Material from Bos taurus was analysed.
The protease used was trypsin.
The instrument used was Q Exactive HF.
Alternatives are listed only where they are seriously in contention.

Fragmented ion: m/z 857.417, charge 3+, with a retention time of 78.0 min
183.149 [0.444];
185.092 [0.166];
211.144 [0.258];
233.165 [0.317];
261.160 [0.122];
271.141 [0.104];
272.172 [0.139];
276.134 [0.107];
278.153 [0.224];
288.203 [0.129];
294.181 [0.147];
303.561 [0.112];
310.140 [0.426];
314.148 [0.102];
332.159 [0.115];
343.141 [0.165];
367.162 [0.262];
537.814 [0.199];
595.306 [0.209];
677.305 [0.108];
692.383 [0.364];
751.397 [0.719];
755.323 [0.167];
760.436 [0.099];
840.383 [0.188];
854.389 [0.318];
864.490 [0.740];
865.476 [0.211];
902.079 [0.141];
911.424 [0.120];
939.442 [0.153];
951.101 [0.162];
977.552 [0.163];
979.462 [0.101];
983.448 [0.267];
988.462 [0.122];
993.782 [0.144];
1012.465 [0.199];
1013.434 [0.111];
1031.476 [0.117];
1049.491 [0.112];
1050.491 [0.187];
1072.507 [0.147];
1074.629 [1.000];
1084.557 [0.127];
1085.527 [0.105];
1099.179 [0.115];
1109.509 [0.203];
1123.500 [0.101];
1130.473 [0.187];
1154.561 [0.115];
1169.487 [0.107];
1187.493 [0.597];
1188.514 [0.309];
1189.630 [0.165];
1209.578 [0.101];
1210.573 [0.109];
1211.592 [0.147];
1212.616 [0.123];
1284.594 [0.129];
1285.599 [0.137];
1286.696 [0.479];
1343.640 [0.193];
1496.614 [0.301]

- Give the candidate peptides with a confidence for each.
  1) SSWWAHVEM(ox)GPPDPILGVTEAFK (very high, 99%)

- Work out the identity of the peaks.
  1074.629 = y10, 864.490 = y8, 751.397 = y7, 1187.493 = b10, 1286.696 = y12, 183.149 = internal-PI-CO, 310.140 = internal-PPD, 692.383 = y13++, 854.389 = b7, 1496.614 = b13, 983.448 = b8, 367.162 = internal-GPPD, 211.144 = internal-PI, 595.306 = y5, 537.814 = y10++, 1130.473 = b9, 755.323 = b6, 343.141 = b3-H2O, 1189.630 = y11, 977.552 = y9, 294.181 = y2, 988.462 = b18++, 1169.487 = b10-H2O, 979.462 = b18-H2O++, 1123.500 = b10-CH4SO